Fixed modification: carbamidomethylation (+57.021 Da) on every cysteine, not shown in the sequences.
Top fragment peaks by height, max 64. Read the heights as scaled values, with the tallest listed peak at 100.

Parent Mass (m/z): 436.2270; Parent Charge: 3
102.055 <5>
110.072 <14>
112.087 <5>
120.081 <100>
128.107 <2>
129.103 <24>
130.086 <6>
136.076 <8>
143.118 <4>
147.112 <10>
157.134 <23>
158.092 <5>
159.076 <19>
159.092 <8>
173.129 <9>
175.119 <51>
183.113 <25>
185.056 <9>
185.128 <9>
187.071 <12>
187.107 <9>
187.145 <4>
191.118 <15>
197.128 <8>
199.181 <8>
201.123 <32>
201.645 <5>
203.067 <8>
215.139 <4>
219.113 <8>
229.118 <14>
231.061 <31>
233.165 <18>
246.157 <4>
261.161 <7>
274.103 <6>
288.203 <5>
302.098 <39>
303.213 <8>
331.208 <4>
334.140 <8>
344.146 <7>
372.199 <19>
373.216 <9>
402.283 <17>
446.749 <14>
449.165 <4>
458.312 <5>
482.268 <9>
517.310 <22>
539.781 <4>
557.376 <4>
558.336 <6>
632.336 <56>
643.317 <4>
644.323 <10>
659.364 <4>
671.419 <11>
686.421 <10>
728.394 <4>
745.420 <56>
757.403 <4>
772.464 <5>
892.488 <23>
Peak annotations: 112.09 -> imm. R-NH3; 120.08 -> imm. F; 158.09 -> y1-NH3+; 159.08 -> internal-DA-CO; 175.12 -> y1+; 187.07 -> internal-DA; 191.12 -> internal-AF-CO; 201.12 -> a2+; 201.65 -> y3++; 203.07 -> internal-DD-CO; 219.11 -> internal-AF; 229.12 -> b2+; 231.06 -> internal-DD; 233.17 -> internal-FL-CO; 261.16 -> internal-FL; 302.10 -> internal-DDA; 303.21 -> y2+; 334.14 -> internal-DAF; 344.15 -> b3+; 373.22 -> y6++; 402.28 -> y3+; 446.75 -> y7++; 449.17 -> internal-DDAF; 482.27 -> y8++; 517.31 -> y4+; 539.78 -> y9++; 632.34 -> y5+; 728.39 -> y6-NH3+; 745.42 -> y6+; 892.49 -> y7+
Putative peptide: LDDAFLDDVKR
Conf.: confident, 99%
Next best: -
Molecular formula: C57H91N15O20
Calculated monoisotopic mass: 1305.6565 Da
Mass error: +2.1 ppm
Intensity explained: 68%
Bond coverage: 9 of 10
Protein: Cation efflux family protein (MXAN_5264, Q1D1Q7)
Location: 274-284
Observed mass: 1305.659 Da
Residues whose order the peaks leave open: L1-D2

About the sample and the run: The sample was taken from Myxococcus xanthus DK 1622. The sample: strain: DK1622 derivative. Peptides were produced with trypsin as the protease. What were the spectra measured on? Q Exactive.